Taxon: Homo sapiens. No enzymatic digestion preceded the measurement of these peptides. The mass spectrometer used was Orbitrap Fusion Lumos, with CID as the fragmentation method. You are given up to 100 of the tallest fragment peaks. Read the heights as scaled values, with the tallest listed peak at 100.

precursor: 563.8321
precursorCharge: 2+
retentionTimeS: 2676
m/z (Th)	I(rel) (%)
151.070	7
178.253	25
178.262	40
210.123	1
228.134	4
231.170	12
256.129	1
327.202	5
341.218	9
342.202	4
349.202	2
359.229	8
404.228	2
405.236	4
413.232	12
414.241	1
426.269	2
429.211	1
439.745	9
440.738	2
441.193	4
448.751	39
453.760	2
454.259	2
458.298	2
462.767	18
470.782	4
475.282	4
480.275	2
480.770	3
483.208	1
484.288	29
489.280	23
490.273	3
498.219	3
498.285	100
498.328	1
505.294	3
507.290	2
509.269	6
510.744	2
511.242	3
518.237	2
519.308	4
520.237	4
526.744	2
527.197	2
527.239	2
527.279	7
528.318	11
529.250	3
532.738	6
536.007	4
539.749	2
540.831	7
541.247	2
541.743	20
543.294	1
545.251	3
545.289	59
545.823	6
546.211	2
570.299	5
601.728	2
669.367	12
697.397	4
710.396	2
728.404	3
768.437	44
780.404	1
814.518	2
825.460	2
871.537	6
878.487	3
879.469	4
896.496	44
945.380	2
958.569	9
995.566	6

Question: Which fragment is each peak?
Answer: y2 +VL = 231.17, y3 +Q = 359.23, y4 +V = 458.30, y7 +TRV = 814.52, y8 +G = 871.54, y9 +S = 958.57, y10^2 +P = 528.32, b3 +APS = 256.13, b6 +GTR = 570.30, b7 +V = 669.37, b8 +V = 768.44, b9 +Q = 896.50, b9^2 = 448.75, b10 +V = 995.57, b10^2 = 498.29, y3-18 = 341.22, y3-17 = 342.20, y9-18^2 = 470.78, y10-18^2 = 519.31, b9-18 = 878.49, b9-17 = 879.47, b9-18^2 = 439.75, b10-18^2 = 489.28, a3 = 228.13, int VVQ = 327.20, int VVQV = 426.27

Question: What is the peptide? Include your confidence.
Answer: APSGTRVVQVL - 99%

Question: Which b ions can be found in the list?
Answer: b3, b6, b7, b8, b9 and b10.

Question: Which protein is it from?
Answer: Protocadherin gamma-C3 (PCDHGC3, Q9UN70), residues 257 to 267.

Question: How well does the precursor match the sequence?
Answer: The m/z calculates to 563.8326, so the error is -0.9 ppm.

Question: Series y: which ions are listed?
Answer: y2, y3, y4, y7, y8, y9 and y10.